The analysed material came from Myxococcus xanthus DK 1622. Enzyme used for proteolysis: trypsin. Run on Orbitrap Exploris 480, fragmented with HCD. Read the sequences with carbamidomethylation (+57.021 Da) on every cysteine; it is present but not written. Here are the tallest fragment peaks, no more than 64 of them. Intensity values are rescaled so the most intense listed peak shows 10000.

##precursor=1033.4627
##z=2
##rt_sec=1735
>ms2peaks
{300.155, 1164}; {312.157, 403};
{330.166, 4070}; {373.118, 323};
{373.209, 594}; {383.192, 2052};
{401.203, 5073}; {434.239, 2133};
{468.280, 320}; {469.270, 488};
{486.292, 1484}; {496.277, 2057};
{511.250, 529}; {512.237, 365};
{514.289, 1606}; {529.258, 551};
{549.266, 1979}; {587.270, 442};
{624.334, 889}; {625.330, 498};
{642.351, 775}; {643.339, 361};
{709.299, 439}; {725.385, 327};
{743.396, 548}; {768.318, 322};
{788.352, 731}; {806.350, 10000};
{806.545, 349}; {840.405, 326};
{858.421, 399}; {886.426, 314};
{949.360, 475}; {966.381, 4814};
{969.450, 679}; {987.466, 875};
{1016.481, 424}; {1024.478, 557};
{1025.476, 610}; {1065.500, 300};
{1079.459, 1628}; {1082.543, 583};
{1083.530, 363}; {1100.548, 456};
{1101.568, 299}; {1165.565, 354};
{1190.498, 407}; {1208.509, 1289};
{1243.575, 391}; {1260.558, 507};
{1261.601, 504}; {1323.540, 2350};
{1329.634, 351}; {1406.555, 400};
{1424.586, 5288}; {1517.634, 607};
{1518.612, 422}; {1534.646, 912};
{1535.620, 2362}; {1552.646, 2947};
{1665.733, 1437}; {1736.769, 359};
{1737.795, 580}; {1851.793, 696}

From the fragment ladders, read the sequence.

The precursor is at m/z 1033.4627, its charge is 2+, and its neutral mass is 2064.911 Da.

From the C-terminus, the y series, with water plus one proton (19.018) as its origin:
y? 434.239: +415.221 = an open gap
y? 549.266: +115.027 = tentatively D
y? 709.299: +160.033 = C(+57.02)
y? 806.350: +97.051 = P
y? 966.381: +160.031 = C(+57.02)
y? 1079.459: +113.078 = L/I
y? 1208.509: +129.050 = E
y? 1323.540: +115.031 = D
y? 1424.586: +101.046 = T
y? 1552.646: +128.060 = Q
y? 1665.733: +113.087 = L/I
y? 1736.769: +71.036 = A
y? 1851.793: +115.024 = D
Interval from the last y ion to the full peptide (MH+): 214.13 = a gap (could be L/I + T, in either order)

Here is the b series, read from the N-terminus and starting from a proton (1.007):
b? 330.166: +329.159 = an open gap
b? 401.203: +71.037 = A
b? 514.289: +113.086 = L/I
b? 642.351: +128.062 = Q
b? 743.396: +101.045 = T
b? 858.421: +115.025 = D
b? 987.466: +129.045 = E
b? 1100.548: +113.082 = L/I

Putting the steps together: {214.13}DALQTDELCPC{115.027}{415.221}. This is not a full sequence. Each L may be isoleucine.

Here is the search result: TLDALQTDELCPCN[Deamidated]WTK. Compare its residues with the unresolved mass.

214.13 = TL (calculated 214.132)
115.027 = N[Deamidated] (calculated 115.027)
415.221 = WTK (calculated 415.222)
Its calculated mass is 2064.913 Da, and the precursor gives 2064.911.

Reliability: confident
Explained peaks: 300.155 is int LDA | 312.157 is b3-H2O | 330.166 is b3 | 373.118 is int PCN[Deamidated] | 373.209 is a4 | 383.192 is b4-H2O | 401.203 is b4 | 434.239 is y3 | 486.292 is a5 | 496.277 is b5-H2O | 514.289 is b5 | 549.266 is y4 | 624.334 is b6-H2O | 642.351 is b6 | 709.299 is y5 | 725.385 is b7-H2O | 743.396 is b7 | 768.318 is y12-NH3(2+) | 806.350 is y6 | 840.405 is b8-H2O | 858.421 is b8 | 949.360 is y7-NH3 | 966.381 is y7 | 969.450 is b9-H2O | 987.466 is b9 | 1079.459 is y8 | 1082.543 is b10-H2O | 1083.530 is b10-NH3 | 1100.548 is b10 | 1190.498 is y9-H2O | 1208.509 is y9 | 1323.540 is y10 | 1424.586 is y11 | 1534.646 is y12-H2O | 1535.620 is y12-NH3 | 1552.646 is y12 | 1665.733 is y13 | 1736.769 is y14 | 1851.793 is y15